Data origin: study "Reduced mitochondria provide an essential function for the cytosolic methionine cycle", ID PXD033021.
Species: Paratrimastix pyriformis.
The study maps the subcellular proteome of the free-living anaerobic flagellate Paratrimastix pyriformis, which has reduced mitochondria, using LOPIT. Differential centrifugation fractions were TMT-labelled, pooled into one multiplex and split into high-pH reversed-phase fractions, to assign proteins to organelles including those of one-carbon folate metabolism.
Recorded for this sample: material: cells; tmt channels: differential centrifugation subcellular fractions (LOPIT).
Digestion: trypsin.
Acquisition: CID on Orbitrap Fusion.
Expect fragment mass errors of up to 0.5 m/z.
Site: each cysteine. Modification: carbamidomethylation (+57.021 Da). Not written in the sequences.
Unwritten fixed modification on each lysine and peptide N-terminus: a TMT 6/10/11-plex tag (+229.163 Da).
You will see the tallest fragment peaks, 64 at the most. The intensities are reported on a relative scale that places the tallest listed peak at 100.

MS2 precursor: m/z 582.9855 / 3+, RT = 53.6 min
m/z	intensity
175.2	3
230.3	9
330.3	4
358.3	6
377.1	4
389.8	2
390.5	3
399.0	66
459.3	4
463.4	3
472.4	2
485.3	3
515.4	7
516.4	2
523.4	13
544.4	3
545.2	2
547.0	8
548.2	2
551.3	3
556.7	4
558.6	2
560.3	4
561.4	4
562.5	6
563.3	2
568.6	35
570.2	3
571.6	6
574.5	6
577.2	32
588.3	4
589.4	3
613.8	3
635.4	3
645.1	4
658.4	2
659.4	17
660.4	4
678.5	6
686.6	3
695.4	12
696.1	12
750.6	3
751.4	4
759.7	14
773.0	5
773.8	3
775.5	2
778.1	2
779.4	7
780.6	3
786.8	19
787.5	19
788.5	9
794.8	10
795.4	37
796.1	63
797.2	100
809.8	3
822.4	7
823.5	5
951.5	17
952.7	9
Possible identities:
1. QTEAYETYKR, 0.99
Mods: only the fixed ones
Monoisotopic mass: 1745.9354 Da
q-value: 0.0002
From protein: Cytosolic iron-sulfur protein assembly protein CIAO1 homolog (PAPYR_1294, A0ABQ8USK4)
Position in protein: 655-664
Order not fixed by the main ion series: T7-K9
Peak annotations: 175.2 [y1] | 230.3 [b2 2+] | 358.3 [b1] | 399.0 [y4 2+] | 459.3 [b2] | 463.4 [y5 2+] | 560.3 [a3] | 577.2 [p-H2O 3+] | 588.3 [b3] | 659.4 [b4] | 660.4 [b4 M+1] | 695.4 [y3 or y9 2+] | 786.8 [b9 2+] | 796.1 [y4] | 822.4 [b5] | 823.5 [b5 M+1] | 951.5 [b6] | 952.7 [b6 M+1]